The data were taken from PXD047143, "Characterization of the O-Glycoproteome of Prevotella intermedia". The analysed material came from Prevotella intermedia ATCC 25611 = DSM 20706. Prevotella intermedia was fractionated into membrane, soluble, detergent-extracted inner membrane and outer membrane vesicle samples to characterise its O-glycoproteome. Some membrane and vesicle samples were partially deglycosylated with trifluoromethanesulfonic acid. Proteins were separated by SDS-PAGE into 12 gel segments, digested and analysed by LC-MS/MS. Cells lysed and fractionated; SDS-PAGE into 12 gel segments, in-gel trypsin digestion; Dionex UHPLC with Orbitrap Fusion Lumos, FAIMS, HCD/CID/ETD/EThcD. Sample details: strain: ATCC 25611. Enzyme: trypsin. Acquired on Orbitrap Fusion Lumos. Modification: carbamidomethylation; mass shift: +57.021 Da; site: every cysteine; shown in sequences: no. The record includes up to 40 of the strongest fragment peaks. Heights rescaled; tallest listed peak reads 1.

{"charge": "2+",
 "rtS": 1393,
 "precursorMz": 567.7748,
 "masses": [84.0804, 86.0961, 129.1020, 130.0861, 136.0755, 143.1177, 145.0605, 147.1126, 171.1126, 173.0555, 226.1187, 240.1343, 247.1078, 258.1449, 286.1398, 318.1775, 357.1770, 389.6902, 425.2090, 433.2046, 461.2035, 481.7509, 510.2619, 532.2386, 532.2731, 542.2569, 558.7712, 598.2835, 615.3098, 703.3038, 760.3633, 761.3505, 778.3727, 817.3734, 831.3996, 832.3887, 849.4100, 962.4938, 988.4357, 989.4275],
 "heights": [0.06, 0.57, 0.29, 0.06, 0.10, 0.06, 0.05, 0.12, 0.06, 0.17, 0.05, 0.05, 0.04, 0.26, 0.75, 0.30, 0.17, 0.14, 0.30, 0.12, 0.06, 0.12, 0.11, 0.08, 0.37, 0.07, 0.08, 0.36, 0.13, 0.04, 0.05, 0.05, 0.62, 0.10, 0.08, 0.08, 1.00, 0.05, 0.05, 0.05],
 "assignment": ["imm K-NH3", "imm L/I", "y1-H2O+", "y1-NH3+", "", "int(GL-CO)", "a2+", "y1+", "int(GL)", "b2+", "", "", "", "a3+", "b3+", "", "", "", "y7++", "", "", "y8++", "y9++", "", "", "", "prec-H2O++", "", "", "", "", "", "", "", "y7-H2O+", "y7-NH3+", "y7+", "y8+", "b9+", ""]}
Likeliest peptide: DGLLCDKGEK [outside chance]; DQLW(diox)EVANK [outside chance]
The evidence is split between these peptides.